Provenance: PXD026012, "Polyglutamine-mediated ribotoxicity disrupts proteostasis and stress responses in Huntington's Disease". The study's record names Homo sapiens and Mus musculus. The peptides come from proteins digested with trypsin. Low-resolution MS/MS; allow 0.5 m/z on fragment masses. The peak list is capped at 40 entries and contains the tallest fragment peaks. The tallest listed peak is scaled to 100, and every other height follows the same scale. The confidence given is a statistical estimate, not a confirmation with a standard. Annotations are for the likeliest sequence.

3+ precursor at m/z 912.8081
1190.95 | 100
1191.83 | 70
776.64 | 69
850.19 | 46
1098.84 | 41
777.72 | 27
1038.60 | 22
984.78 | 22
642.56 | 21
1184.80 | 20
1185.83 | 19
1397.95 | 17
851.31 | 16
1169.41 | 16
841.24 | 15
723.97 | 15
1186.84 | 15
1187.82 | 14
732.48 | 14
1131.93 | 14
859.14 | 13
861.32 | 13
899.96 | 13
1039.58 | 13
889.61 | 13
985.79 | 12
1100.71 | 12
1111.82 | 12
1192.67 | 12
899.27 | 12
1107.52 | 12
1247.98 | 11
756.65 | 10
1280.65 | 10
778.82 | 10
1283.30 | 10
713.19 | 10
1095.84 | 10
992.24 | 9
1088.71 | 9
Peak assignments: 776.64: y13++; 850.19: y14++ +F; 899.96: y15++ +V; 1098.84: y19++; 1190.95: y21++ +PS; 1038.60: b10; 1039.58: b10 M+1
ID: DQIPSPGLMVFPK(+43.01)PVTALEYTFSR [doubtful, 35%]
Measured neutral mass: 2735.402 Da